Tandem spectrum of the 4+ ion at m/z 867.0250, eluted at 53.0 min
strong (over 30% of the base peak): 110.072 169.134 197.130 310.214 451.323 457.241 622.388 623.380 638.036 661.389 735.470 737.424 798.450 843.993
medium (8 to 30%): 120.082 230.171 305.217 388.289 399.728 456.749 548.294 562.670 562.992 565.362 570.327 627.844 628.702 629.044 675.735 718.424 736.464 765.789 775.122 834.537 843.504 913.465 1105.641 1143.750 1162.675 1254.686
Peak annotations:
| m/z | ion |
|---|---|
| 451.32 | y1 |
| 565.36 | y2 |
| 622.39 | y3 |
| 735.47 | y4 |
| 834.54 | y5 |
| 1143.75 | y8 |
| 661.39 | b3 |
| 798.45 | b4 |
| 399.73 | b4²⁺ |
| 456.75 | b5²⁺ |
| 843.50 | b9²⁺ |
| 562.67 | b9³⁺ |
| 169.13 | internal PV-CO |
| 197.13 | internal PV |
| 310.21 | internal IPV |
| 110.07 | imm H |
| 305.22 | whole tag |
Peptide matches:
#1 [+304.2071]-NELHNLLDK[+304.2071]PQLQGIPVLVLGNK[+304.2071]	99%
Formula: C139[13C]21H269N35[15N]6O42
Calculated mass: 3464.0700 Da
Cleavages seen: 10 of 22
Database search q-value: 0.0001
Observed mass: 3464.071 Da
Stretches of unproven order: N1-L3, L6-K9, P10-I15, P16-L18

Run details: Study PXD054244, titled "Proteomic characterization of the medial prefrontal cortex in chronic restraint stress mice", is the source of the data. The sample originates from Mus musculus. Sample details: material: medial prefrontal cortex. Digested with trypsin. Analysis was carried out on Orbitrap Fusion Lumos.